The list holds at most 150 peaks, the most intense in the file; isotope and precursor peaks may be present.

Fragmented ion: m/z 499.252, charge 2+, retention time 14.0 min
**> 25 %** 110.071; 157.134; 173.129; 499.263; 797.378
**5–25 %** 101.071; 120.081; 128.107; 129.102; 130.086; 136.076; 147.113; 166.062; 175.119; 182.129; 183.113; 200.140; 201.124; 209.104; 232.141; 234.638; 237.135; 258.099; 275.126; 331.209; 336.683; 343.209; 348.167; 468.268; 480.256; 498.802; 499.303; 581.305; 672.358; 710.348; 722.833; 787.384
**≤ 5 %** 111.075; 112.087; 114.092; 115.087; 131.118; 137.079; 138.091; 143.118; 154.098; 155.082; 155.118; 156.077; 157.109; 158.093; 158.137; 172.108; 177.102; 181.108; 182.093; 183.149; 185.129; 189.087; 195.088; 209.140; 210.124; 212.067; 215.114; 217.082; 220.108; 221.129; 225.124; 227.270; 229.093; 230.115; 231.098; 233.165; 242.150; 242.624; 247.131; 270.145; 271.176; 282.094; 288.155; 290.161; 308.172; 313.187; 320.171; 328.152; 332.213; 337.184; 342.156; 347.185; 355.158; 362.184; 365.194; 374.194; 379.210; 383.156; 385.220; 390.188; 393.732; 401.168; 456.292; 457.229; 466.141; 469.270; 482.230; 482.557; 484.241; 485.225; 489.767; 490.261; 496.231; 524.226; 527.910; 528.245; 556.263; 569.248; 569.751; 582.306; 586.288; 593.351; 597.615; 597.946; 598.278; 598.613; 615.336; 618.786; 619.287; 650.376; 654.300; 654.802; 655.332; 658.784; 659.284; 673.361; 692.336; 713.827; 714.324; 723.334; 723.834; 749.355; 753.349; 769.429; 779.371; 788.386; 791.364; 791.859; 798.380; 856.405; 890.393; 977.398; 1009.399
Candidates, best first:
#1 TVSETTFGR	high, 99%
Elemental formula: C42H68N12O16; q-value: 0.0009; Specificity: one end was not made by the enzyme; Order taken from the database: T1-V2
Peaks accounted for: 112.087 immonium R-NH3, 120.081 immonium F, 157.109 y1-H2O, 158.093 y1-NH3, 173.129 a2, 175.119 y1, 183.113 b2-H2O, 201.124 b2, 215.114 y2-NH3, 232.141 y2, 270.145 b3-H2O, 288.155 b3, 362.184 y3-NH3, 379.210 y3, 390.188 y7-H2O++, 480.256 y4, 581.305 y5, 582.306 y5 isotope, 692.336 y6-H2O, 710.348 y6, 779.371 y7-H2O, 797.378 y7, 798.380 y7 isotope

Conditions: The enzyme used for digestion was trypsin. Fragmented using HCD.